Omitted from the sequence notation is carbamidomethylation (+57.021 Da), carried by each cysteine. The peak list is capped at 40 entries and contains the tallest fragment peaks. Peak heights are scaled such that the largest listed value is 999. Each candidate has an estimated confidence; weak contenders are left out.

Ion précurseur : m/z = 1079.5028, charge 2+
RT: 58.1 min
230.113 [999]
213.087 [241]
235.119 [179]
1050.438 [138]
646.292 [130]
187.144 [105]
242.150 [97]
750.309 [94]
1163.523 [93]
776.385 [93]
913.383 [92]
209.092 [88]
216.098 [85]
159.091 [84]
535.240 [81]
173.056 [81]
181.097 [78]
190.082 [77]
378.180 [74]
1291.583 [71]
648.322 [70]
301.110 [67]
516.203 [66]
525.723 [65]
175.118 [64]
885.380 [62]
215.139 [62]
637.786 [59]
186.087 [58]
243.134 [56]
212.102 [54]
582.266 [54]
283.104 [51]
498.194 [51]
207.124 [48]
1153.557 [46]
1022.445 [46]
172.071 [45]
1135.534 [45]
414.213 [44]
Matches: {"DGQNTPHYHLQFFTLEPN": "99%"}
Modified residues: none
Molecular formula: C98H136N26O30
Theoretical neutral mass: 2156.9916 Da
Mass error: -0.2 ppm
Bonds covered: 9 of 17
Order not shown by the fragments: D1-G2, N4-T5, P6-H7, F12-E16, P17-N18
Peak assignments:
y2	230.11
y2-NH3	213.09
internal PH	235.12
b9	1050.44
b11^2	646.29
internal TL-CO	187.14
internal LQ	242.15
b7	750.31
b10	1163.52
internal PHYHLQ	776.39
b8	913.38
internal NT	216.10
internal PHYH	535.24
b2	173.06
b11	1291.58
internal PHYHL	648.32
b3	301.11
b5	516.20
b9^2	525.72
a8	885.38
internal TL	215.14
b11-NH3^2	637.79
internal GQ	186.09
internal LE	243.13
y2-H2O	212.10
b10^2	582.27
b3-H2O	283.10
b5-H2O	498.19
internal PH-CO	207.12
a9	1022.45
a10	1135.53
internal YHL	414.21

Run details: Proteins were proteolysed with trypsin. MS2 fragmentation method: HCD.